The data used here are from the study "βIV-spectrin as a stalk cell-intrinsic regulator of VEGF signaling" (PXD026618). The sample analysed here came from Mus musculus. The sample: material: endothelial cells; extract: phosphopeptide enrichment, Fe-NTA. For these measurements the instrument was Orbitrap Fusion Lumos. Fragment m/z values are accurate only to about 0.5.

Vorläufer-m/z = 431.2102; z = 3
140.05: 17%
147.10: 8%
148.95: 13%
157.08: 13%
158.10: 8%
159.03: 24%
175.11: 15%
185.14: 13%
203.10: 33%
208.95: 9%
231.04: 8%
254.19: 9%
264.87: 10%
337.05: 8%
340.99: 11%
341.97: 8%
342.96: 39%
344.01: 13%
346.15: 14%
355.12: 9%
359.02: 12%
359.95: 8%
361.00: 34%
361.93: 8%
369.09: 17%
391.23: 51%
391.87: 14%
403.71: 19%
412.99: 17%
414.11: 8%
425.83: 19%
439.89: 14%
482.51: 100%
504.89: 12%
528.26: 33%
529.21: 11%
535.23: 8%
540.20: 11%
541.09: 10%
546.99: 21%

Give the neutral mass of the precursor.
It is 1290.609 Da, since (m/z − 1.00728) × 3 gives that value.

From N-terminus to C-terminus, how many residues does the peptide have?
12 residues.

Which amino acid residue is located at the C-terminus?
R, arginine.

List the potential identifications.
{"TELS[Phospho]PRPGAAGR": "99%"}

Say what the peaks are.
m/z 175.11: y_1
m/z 528.26: y_6
m/z 264.87: y_6++
m/z 342.96: y_7++
m/z 391.23: y_8++
m/z 231.04: b_2
m/z 157.08: y_1-H2O
m/z 203.10: a_2
m/z 529.21: y_6 M+1

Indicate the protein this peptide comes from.
Translation initiation factor eIF2B subunit delta (Eif2b4, Q61749), residues 18 to 29.

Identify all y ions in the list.
y1, y6, y7 and y8.